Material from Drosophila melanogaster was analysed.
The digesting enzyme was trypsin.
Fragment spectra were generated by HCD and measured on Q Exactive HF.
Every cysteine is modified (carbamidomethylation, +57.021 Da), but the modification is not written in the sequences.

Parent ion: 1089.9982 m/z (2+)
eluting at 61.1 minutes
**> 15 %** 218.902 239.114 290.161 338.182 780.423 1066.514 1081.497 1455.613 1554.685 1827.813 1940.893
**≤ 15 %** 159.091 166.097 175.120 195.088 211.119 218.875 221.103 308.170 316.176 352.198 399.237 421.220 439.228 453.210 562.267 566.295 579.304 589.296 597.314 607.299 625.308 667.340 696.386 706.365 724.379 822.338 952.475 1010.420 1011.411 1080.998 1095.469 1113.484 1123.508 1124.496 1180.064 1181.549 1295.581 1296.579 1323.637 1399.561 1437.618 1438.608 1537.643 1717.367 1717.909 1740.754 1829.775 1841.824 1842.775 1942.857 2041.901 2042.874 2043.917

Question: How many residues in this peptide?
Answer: The peptide has 18 residues.

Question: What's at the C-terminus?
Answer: It is arginine (R).

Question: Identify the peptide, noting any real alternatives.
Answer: HTLSWVCNDNGDITLDYR
Probability correct: 99%

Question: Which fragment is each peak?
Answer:
- imm. W, 159.09
- y1, 175.12
- a2, 211.12
- b2-18, 221.10
- b2, 239.11
- y2, 338.18
- b3, 352.20
- b4-18, 421.22
- b4, 439.23
- y3, 453.21
- y4, 566.30
- a5, 597.31
- b5-18, 607.30
- b5, 625.31
- y5, 667.34
- a6, 696.39
- b6-18, 706.37
- b6, 724.38
- y6, 780.42
- y8, 952.48
- y9, 1066.51
- precursor-18^2, 1081.00
- precursor-17^2, 1081.50
- b9-18, 1095.47
- b9, 1113.48
- y10, 1181.55
- y11, 1295.58
- y11 isotope, 1296.58
- b12, 1399.56
- y12-18, 1437.62
- y12-17, 1438.61
- y12, 1455.61
- y13-17, 1537.64
- y13, 1554.69
- y14, 1740.75
- y15, 1827.81
- b16, 1841.82
- y16, 1940.89
- y17, 2041.90

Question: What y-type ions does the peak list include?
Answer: y1, y2, y3, y4, y5, y6, y8, y9, y10, y11, y12, y13, y14, y15, y16 and y17.

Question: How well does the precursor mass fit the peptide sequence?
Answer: Calculated m/z 1089.9973 implies an error of +0.8 ppm.

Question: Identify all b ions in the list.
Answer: b2, b3, b4, b5, b6, b9, b12 and b16.

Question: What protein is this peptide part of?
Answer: Succinate dehydrogenase [ubiquinone] flavoprotein subunit, mitochondrial (SdhA, Q94523), residues 623 to 640.